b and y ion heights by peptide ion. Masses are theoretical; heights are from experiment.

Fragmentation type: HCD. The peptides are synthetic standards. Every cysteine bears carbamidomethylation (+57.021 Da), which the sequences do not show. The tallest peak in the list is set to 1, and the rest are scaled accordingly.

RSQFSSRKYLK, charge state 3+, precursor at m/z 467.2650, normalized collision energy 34
147.113, 0.64 y1
244.140, 0.05 b2
260.197, 0.13 y2
372.199, 0.33 b3
423.260, 0.05 y3
425.220, 0.21 b7(2+)
441.264, 0.05 y7(2+)
489.267, 0.64 b8(2+)
519.267, 0.10 b4
570.799, 0.95 b9(2+)
606.299, 0.08 b5
622.343, 0.08 y10(2+)
627.341, 1.00 b10(2+)
693.331, 0.08 b6
794.488, 0.08 y6
849.433, 0.03 b7
881.520, 0.08 y7
1028.589, 0.05 y8

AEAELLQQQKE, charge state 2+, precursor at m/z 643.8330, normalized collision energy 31
201.087, 1.00 b2
272.124, 0.33 b3
276.155, 0.23 y2
401.167, 0.23 b4
514.251, 0.15 b5
532.273, 0.13 y4
627.335, 0.08 b6
660.331, 0.18 y5
755.393, 0.10 b7
773.415, 0.43 y6
886.499, 0.35 y7
1015.542, 0.16 y8
1086.579, 0.29 y9

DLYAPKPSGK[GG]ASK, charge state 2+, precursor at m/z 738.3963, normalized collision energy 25
147.113, 0.03 y1
229.118, 0.11 b2
234.145, 0.09 y2
305.182, 0.07 y3
392.182, 0.48 b3
463.219, 0.24 b4
507.291, 0.26 y9(2+)
542.809, 0.26 y10(2+)
624.341, 0.34 y11(2+)
680.883, 0.24 y12(2+)
788.426, 0.41 y7
916.521, 0.05 y8
1013.574, 1.00 y9
1084.611, 0.15 y10
1171.611, 0.05 b10
1242.648, 0.06 b11
1329.680, 0.04 b12

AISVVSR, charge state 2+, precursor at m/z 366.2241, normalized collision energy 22
185.128, 0.19 b2
262.151, 0.02 y2
272.160, 0.03 b3
274.164, 0.01 y5(2+)
330.706, 0.01 y6(2+)
361.219, 0.12 y3
460.288, 0.07 y4
547.320, 1.00 y5

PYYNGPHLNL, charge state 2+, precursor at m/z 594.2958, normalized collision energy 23
246.145, 0.20 y2
261.123, 0.50 b2
415.185, 0.20 b7(2+)
471.727, 0.20 b8(2+)
528.749, 0.60 b9(2+)
538.230, 0.10 b4
650.362, 0.20 y6
764.405, 0.30 y7
829.363, 0.20 b7
927.468, 1.00 y8
942.447, 0.20 b8
1090.532, 0.40 y9